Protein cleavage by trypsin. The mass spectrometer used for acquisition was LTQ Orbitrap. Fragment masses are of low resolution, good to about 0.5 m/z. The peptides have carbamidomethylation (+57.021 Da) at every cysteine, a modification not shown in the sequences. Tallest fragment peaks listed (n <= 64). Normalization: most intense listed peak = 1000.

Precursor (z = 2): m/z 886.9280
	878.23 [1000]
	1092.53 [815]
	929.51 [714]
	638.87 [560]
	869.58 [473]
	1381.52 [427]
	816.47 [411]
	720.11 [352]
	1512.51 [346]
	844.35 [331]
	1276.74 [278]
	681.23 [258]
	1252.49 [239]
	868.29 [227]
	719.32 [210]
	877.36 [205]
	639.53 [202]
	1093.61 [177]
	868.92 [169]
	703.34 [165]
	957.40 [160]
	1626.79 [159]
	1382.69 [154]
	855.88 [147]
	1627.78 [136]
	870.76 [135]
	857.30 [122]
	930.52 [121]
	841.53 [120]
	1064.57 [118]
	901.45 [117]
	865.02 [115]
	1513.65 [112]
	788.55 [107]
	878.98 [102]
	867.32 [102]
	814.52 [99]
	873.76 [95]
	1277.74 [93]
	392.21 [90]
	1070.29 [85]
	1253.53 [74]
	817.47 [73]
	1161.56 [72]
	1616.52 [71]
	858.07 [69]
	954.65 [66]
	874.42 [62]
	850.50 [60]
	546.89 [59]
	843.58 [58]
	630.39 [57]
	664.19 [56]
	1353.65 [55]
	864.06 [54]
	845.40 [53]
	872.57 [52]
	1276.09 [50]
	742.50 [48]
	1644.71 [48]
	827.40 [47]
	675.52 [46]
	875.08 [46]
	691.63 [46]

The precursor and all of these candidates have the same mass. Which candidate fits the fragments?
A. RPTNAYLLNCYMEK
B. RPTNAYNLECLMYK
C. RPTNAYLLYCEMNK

C, RPTNAYLLYCEMNK. Count the b and y ions that match: 8 for A, 7 for B and 16 for C.

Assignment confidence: near certain, 99%
Fragment assignments:
ion	m/z
y3	392.21
y5	681.23
y6	844.35
y7	957.40
b6	703.34
b7	816.47
b8	929.51
b9	1092.53
b9²⁺	546.89
b10	1252.49
b11	1381.52
b12	1512.51
b13	1626.79
y5-NH3	664.19
y6-NH3	827.40
a9	1064.57
a11	1353.65
parent-H2O²⁺	878.23
b7 M+1	817.47
y6 M+1	845.40
b8 M+1	930.52
b9 M+1	1093.61
b10 M+1	1253.53
b11 M+1	1382.69
b12 M+1	1513.65
b13 M+1	1627.78